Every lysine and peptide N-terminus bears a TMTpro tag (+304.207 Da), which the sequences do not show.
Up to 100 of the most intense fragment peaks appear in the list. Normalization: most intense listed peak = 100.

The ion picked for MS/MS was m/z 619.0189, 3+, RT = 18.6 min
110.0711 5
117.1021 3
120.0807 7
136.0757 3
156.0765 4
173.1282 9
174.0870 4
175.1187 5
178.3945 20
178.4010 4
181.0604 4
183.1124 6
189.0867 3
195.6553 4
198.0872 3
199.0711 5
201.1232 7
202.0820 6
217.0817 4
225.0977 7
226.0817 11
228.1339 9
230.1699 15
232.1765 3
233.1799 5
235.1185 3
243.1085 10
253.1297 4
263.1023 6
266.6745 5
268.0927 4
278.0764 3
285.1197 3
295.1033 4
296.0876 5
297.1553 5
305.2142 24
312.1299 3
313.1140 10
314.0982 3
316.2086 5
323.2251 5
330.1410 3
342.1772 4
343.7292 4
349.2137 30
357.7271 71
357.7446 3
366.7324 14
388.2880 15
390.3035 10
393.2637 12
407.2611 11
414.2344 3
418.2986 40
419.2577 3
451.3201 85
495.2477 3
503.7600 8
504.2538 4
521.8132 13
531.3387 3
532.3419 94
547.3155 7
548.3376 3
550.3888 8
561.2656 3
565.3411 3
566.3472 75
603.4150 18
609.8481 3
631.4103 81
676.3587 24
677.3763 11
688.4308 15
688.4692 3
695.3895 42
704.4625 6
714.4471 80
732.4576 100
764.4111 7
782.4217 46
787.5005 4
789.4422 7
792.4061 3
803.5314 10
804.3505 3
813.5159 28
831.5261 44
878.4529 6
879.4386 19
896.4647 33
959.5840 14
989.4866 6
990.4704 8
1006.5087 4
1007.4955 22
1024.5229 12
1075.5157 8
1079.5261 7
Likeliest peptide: INVTVQNSEDK
Conf.: confident
Modifications: only the fixed ones | Error: +0.3 ppm | Cleavages seen: 10 of 10 | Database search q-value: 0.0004 | Protein: Large ribosomal subunit protein uL6m (MRPL6, P32904) | Location: 84-94 | Stretches of unproven order: none
Interpreted peaks:
- int VT-CO, 173.1282
- int NS-CO, 174.0870
- int VT-H2O, 183.1124
- int SE-CO, 189.0867
- int SE-H2O, 199.0711
- int VT, 201.1232
- int NS, 202.0820
- int SE, 217.0817
- int VQ, 228.1339
- int QN, 243.1085
- intact tag, 305.2142
- int QNS-H2O, 312.1299
- int QNS, 330.1410
- int VQN, 342.1772
- a1, 390.3035
- int NVTV, 414.2344
- b1, 418.2986
- y1, 451.3201
- y6-H2O++, 503.7600
- y6-NH3++, 504.2538
- b2, 532.3419
- y2-H2O, 548.3376
- y2, 566.3472
- a3, 603.4150
- b3, 631.4103
- y3-H2O, 677.3763
- y3, 695.3895
- a4, 704.4625
- b4-H2O, 714.4471
- b4, 732.4576
- y4-H2O, 764.4111
- y4, 782.4217
- a5, 803.5314
- b5-H2O, 813.5159
- b5, 831.5261
- y5-H2O, 878.4529
- y5-NH3, 879.4386
- y5, 896.4647
- b6, 959.5840
- y6-H2O, 1006.5087
- y6-NH3, 1007.4955
- y6, 1024.5229

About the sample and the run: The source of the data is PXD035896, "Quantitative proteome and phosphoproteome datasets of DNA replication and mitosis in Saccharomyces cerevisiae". The material is from Saccharomyces cerevisiae. Sample conditions: strain: W303; material: cells; genotype: wild type; medium: YEPD (yeast extract, peptone, glucose); method: TMT isobaric labelling. The protease here was trypsin. Fragmentation mode: HCD.